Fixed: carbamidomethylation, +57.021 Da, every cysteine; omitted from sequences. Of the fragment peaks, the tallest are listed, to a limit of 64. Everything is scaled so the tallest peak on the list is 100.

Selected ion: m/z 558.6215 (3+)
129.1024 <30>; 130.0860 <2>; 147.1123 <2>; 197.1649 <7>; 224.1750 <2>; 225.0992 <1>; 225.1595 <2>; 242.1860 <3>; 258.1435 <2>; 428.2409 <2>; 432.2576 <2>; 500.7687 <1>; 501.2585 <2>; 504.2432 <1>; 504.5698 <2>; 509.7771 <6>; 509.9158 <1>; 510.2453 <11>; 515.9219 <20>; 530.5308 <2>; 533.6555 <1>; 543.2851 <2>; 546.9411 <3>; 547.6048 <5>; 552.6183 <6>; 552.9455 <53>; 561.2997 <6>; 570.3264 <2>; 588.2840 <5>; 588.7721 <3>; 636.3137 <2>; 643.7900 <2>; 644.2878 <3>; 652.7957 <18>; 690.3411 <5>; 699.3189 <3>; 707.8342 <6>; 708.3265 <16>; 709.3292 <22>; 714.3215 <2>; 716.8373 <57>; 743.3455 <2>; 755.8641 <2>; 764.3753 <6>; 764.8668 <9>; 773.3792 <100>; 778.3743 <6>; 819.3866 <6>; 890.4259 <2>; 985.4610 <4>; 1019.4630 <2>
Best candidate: KLQERAEEEEREK
Confidence: secure, 99%
Theoretical neutral mass: 1672.8380 Da
Precursor error: +2.8 ppm
Matched intensity: 76%
Cleavages seen: 9 of 12
Protein match: Nuclear speckle splicing regulatory protein 1 (NSRP1, Q9H0G5)
Taxon: Homo sapiens
Observed mass: 1672.843 Da
Residues whose order the peaks leave open: Q3-E4, A6-E7, R11-E12
Peak annotations: {"129.1024": "y1-H2O", "130.0860": "y1-NH3", "147.1123": "y1", "224.1750": "b2-H2O", "225.1595": "b2-NH3", "242.1860": "b2", "258.1435": "y2-H2O", "428.2409": "b7²⁺", "432.2576": "y3", "515.9219": "y12³⁺", "543.2851": "y4-H2O", "552.6183": "precursor-H2O³⁺", "552.9455": "precursor-NH3³⁺", "561.2997": "y4", "588.2840": "y9²⁺", "644.2878": "y10-NH3²⁺", "690.3411": "y5", "707.8342": "y11-H2O²⁺", "708.3265": "y11-NH3²⁺", "716.8373": "y11²⁺", "755.8641": "b12-NH3²⁺", "764.3753": "b12²⁺", "764.8668": "y12-NH3²⁺", "773.3792": "y12²⁺", "819.3866": "y6", "1019.4630": "y8"}

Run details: The sample was prepared from Homo sapiens. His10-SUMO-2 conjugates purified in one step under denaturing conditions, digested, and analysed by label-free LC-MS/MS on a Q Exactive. Recorded for this sample: strain: U2OS; treatment: untreated; time: 0 h; extract: His10-SUMO-2 conjugate purification (denaturing). Digestion was done with trypsin. The technique used to fragment the peptides was HCD.